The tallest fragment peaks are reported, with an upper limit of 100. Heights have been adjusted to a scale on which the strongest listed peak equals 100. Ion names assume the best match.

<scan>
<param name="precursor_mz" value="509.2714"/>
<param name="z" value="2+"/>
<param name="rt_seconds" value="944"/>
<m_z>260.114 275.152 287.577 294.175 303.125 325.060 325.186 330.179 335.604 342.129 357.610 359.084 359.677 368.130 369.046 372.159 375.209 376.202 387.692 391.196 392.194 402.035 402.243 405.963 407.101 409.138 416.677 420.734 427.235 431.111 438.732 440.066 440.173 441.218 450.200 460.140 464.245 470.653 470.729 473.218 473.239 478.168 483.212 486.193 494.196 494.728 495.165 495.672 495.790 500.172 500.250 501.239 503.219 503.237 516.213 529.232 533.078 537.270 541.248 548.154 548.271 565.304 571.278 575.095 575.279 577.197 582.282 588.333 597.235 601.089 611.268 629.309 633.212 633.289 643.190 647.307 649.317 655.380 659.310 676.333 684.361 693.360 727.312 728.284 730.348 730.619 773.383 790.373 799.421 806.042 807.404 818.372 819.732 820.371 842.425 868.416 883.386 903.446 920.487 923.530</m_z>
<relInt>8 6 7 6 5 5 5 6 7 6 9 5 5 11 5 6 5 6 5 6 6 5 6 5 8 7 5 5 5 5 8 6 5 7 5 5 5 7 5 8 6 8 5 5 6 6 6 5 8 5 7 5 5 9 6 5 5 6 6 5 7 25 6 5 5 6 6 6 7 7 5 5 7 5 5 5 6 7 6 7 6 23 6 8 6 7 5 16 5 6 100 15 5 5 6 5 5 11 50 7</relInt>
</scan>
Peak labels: 325.19 [b3] | 391.20 [int(YQV)] | 402.24 [y3] | 565.30 [y4] | 676.33 [y5-NH3] | 693.36 [y5] | 790.37 [y6-NH3] | 807.40 [y6] | 920.49 [y7]
Rank 1: PLNQYQVR
Match probability: 99%
Elemental formula: C45H72N14O13 | Calculated mass: 1016.5403 Da | Precursor error: -11.9 ppm | Cleavages seen: 5 of 7 | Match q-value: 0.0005 | Neutral mass: 1016.528 Da | Residues the ladder does not order: Q6-R8

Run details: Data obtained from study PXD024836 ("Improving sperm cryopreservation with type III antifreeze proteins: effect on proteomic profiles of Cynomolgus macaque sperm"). Experimental condition: organism: Macaca fascicularis; material: sperm. Enzyme: trypsin. The experiment used timsTOF Pro as its mass spectrometer.